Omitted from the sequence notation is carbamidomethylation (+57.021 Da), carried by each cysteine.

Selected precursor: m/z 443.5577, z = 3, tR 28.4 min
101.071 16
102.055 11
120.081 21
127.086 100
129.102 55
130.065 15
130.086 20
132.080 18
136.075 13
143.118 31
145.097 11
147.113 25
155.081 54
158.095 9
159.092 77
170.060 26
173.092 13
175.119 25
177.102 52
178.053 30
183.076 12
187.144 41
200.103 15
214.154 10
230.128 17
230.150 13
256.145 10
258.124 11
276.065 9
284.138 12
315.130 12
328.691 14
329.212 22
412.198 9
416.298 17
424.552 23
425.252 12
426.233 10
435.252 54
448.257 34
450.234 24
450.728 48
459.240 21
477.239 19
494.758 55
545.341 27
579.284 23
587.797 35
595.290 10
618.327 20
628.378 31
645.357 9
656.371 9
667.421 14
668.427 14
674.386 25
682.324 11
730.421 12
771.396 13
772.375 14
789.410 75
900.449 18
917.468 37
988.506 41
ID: GPWAQDEERLK (prob. 0.99)
Mods: none
Elemental formula: C58H89N17O19
Calculated monoisotopic mass: 1327.6521 Da
Precursor error: -0.6 ppm
Matched intensity: 61%
Bond coverage: 9 of 10
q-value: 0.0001
Species: Mus musculus
Neutral mass: 1327.651 Da
Order taken from the database: R9-L10
Fragment ions: 147.113 (y1+) | 416.298 (y3+) | 545.341 (y4+) | 674.386 (y5+) | 789.410 (y6+) | 917.468 (y7+) | 459.240 (y7++) | 988.506 (y8+) | 494.758 (y8++) | 587.797 (y9++) | 424.552 (y10+++) | 155.081 (b2+) | 412.198 (b4+) | 129.102 (y1-H2O+) | 130.086 (y1-NH3+) | 656.371 (y5-H2O+) | 328.691 (y5-H2O++) | 771.396 (y6-H2O+) | 772.375 (y6-NH3+) | 900.449 (y7-NH3+) | 450.234 (y7-H2O++) | 450.728 (y7-NH3++) | 579.284 (y9-NH3++) | 127.086 (a2+) | 200.103 (int. AQ) | 230.128 (int. WA-CO) | 256.145 (int. PW-CO) | 258.124 (int. WA) | 284.138 (int. PW) | 315.130 (int. AQD) | 101.071 (immonium Q) | 102.055 (immonium E) | 159.092 (immonium W)

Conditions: Sample species: Mus musculus. Experimental condition: material: keratinocytes; genotype: Cre-inducible TurboID-MAP3K1 transgenic. The peptides come from proteins digested with trypsin. MS2 spectra: HCD, acquired on Orbitrap Eclipse.